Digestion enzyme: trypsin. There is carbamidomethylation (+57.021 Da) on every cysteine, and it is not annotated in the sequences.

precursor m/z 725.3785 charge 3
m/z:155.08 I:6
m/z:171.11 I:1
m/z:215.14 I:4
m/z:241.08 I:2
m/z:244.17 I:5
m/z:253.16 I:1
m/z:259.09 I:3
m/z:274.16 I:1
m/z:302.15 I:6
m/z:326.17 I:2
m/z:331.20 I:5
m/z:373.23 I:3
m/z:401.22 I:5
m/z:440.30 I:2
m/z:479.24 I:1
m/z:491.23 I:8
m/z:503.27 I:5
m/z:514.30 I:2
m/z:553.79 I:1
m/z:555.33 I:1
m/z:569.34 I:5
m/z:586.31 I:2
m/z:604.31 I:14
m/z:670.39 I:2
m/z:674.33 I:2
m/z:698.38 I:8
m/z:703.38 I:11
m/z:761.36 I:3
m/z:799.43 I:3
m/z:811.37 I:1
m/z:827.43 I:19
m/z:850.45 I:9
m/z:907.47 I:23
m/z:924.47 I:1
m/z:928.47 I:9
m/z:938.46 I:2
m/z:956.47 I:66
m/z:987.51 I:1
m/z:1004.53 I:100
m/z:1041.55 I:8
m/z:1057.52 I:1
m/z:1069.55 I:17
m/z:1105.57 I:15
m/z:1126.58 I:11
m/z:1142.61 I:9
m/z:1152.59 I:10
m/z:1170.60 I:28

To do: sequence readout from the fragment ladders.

Precursor: m/z 725.3785; charge: 3+; neutral mass: 2173.114 Da.

y series (read from the C-terminus; start 19.018, water plus a proton):
y2 244.17: +225.15 = possibly K + P (order not shown)
y3 331.20: +87.03 = S
y4 491.23: +160.03 = C(+57.02)
y5 604.31: +113.08 = L/I
y6 703.38: +99.07 = V
y7 850.45: +147.07 = F
y8 907.47: +57.02 = G
y9 1004.53: +97.06 = P
y10 1105.57: +101.04 = T
Step from the last y ion to MH+: 1068.55 = a gap, left open

b ions in order from the N-terminus, measured from a proton (1.007):
b ion 440.30: +439.29 = a gap, left open
b ion 569.34: +129.04 = E
b ion 698.38: +129.04 = E
b ion 827.43: +129.05 = E
b ion 956.47: +129.04 = E
b ion 1069.55: +113.08 = L/I
b ion 1170.60: +101.05 = T

Sequence with mass gaps: <439.29>EEEELTPGFVLCS<225.15>. L stands for leucine or isoleucine, which have the same mass.

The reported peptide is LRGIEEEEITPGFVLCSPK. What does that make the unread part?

LRGI accounts for the 439.29 gap (calc. 439.291).
PK accounts for the 225.15 gap (calc. 225.148).
Calculated mass 2173.109 Da; observed 2173.114 Da.

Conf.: 0.99
Peaks accounted for: 1004.53 is y9; 956.47 is b8; 1170.60 is b10; 907.47 is y8; 827.43 is b7; 1069.55 is b9; 1105.57 is y10; 604.31 is y5; 703.38 is y6; 1152.59 is b10-H2O; 928.47 is a8; 850.45 is y7; 1142.61 is a10; 1041.55 is a9; 491.23 is y4; 698.38 is b6; 302.15 is internal PGF; 155.08 is internal PG; 569.34 is b5; 244.17 is y2; 331.20 is y3; 401.22 is internal PGFV; 215.14 is internal IT; 799.43 is a7; 259.09 is internal EE; 586.31 is y5-H2O; 241.08 is internal EE-H2O; 674.33 is internal PGFVLC; 514.30 is internal PGFVL; 440.30 is b4; 670.39 is a6; 938.46 is b8-H2O; 171.11 is internal GI; 253.16 is b2-NH3